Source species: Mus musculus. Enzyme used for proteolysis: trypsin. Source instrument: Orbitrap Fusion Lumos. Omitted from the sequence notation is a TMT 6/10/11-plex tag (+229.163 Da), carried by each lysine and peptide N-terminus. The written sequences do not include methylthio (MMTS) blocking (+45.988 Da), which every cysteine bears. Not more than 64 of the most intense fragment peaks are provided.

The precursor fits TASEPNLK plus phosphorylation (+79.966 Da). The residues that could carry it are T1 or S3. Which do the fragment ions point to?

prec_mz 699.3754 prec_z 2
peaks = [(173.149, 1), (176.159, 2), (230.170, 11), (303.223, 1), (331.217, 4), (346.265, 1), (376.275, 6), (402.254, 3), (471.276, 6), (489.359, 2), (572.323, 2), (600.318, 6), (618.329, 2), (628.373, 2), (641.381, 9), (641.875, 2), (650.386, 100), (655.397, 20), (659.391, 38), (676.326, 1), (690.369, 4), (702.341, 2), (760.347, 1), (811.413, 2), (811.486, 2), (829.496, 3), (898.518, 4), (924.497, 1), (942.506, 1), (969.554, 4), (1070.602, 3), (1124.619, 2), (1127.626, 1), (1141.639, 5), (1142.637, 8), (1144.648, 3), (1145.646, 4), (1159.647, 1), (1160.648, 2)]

S3 is the site: TAS(ph)EPNLK. b1 at 331.217 and b2 at 402.254 will fit S3 but will not fit T1.

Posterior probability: 99%
Peak annotations: 650.386 prec-98^2, 230.170 intact tag, 600.318 b4-98, 376.275 y1, 471.276 b3-98, 331.217 b1, 898.518 y6-98, 690.369 prec-18^2, 969.554 y7-98, 402.254 b2, 829.496 y5, 489.359 y2, 811.486 y5-18, 811.413 b6-98, 303.223 a1, 924.497 b7-98